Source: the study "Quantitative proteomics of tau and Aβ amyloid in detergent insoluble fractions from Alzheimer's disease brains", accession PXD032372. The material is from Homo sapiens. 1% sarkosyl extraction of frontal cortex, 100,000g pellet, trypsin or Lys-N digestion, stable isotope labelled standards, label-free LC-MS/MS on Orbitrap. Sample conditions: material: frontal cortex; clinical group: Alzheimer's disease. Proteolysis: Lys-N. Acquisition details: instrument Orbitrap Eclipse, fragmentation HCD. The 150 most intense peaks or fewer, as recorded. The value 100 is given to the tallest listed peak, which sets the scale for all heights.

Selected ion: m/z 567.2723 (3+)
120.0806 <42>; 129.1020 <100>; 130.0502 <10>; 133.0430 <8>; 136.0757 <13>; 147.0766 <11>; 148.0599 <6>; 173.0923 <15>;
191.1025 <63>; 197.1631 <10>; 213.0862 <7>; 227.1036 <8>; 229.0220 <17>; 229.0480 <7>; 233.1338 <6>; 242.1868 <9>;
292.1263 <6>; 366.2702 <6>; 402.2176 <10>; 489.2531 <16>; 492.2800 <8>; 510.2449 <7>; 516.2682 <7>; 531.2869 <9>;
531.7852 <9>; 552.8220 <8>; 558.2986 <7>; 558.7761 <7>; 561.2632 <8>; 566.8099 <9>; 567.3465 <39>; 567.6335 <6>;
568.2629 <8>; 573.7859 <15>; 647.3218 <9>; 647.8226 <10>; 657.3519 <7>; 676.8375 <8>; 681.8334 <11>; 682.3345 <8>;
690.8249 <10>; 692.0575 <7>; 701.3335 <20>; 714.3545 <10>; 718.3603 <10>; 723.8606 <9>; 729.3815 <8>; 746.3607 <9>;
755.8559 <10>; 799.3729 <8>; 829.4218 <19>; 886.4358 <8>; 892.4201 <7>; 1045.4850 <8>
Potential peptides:
1. KIC[+57.0215]SPDKM[+15.9949]IGFSETA (very high)
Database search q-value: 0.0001
Source protein: Vesicle-fusing ATPase (NSF, P46459)
Residues: 566-580
Protein's organism: Homo sapiens
Precursor neutral mass: 1698.795 Da
Stretches of unproven order: K1-I2, P5-D6, M8-G10, S12-E13, T14-A15
Ion assignments:
imm F 120.0806
imm C(cam) 133.0430
y2-H2O 173.0923
y2 191.1025
b2 242.1868
b3 402.2176
b4 489.2531
p-H2O+++ 561.2632
b10++ 573.7859
b11++ 647.3218
b11++ iso1 647.8226
b12-H2O++ 681.8334
b12-H2O++ iso1 682.3345
b6 701.3335
b13-H2O++ 746.3607
b7 829.4218